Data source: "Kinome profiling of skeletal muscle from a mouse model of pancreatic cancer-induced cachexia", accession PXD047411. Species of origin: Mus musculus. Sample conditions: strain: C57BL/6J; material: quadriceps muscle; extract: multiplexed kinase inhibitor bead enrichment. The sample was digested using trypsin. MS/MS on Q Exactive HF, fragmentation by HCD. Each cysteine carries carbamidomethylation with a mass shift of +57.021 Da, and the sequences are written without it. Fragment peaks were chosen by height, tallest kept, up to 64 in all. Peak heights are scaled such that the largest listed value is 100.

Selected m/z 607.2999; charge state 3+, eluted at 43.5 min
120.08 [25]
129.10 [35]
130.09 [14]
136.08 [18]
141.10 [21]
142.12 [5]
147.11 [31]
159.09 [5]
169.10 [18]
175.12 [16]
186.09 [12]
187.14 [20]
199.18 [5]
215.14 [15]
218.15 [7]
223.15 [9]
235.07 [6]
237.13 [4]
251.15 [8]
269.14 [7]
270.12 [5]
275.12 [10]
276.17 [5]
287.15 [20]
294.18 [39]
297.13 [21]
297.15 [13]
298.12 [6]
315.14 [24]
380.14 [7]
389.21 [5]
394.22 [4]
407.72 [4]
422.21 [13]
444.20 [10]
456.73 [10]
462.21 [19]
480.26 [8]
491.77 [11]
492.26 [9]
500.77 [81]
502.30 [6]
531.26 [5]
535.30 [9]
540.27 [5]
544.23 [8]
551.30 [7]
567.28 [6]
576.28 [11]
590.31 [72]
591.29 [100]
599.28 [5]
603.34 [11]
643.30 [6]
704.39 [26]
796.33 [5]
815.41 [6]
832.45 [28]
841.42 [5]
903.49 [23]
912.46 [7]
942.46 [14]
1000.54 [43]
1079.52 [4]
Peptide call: ANVHIPNDM[Oxidation]MNHVLAK
Certainty: low
Next best: ANVHIPNDMM[Oxidation]NHVLAK [low]
The doubt is over which residue is modified.
Fragment annotation under the best match:
120.08 [25] <?>
129.10 [35] <y1-H2O>
130.09 [14] <y1-NH3>
136.08 [18] <?>
141.10 [21] <?>
142.12 [5] <?>
147.11 [31] <y1>
159.09 [5] <?>
169.10 [18] <?>
175.12 [16] <?>
186.09 [12] <b2>
187.14 [20] <?>
199.18 [5] <?>
215.14 [15] <?>
218.15 [7] <y2>
223.15 [9] <?>
235.07 [6] <?>
237.13 [4] <?>
251.15 [8] <?>
269.14 [7] <?>
270.12 [5] <?>
275.12 [10] <?>
276.17 [5] <?>
287.15 [20] <?>
294.18 [39] <?>
297.13 [21] <?>
297.15 [13] <?>
298.12 [6] <?>
315.14 [24] <?>
380.14 [7] <?>
389.21 [5] <?>
394.22 [4] <a4>
407.72 [4] <?>
422.21 [13] <b4>
444.20 [10] <?>
456.73 [10] <?>
462.21 [19] <?>
480.26 [8] <?>
491.77 [11] <?>
492.26 [9] <?>
500.77 [81] <?>
502.30 [6] <?>
531.26 [5] <?>
535.30 [9] <b5>
540.27 [5] <?>
544.23 [8] <?>
551.30 [7] <?>
567.28 [6] <?>
576.28 [11] <?>
590.31 [72] <?>
591.29 [100] <?>
599.28 [5] <?>
603.34 [11] <?>
643.30 [6] <y11 2+>
704.39 [26] <?>
796.33 [5] <?>
815.41 [6] <?>
832.45 [28] <?>
841.42 [5] <?>
903.49 [23] <?>
912.46 [7] <?>
942.46 [14] <?>
1000.54 [43] <?>
1079.52 [4] <?>
Likely interfering peptide: LTPAQTTLVDR, 2+, precursor 607.84. Ions: 175.12 -> y1, 215.14 -> b2, 389.21 -> y3, 502.30 -> y4, 603.34 -> y5, 704.39 -> y6, 832.45 -> y7, 903.49 -> y8, 1000.54 -> y9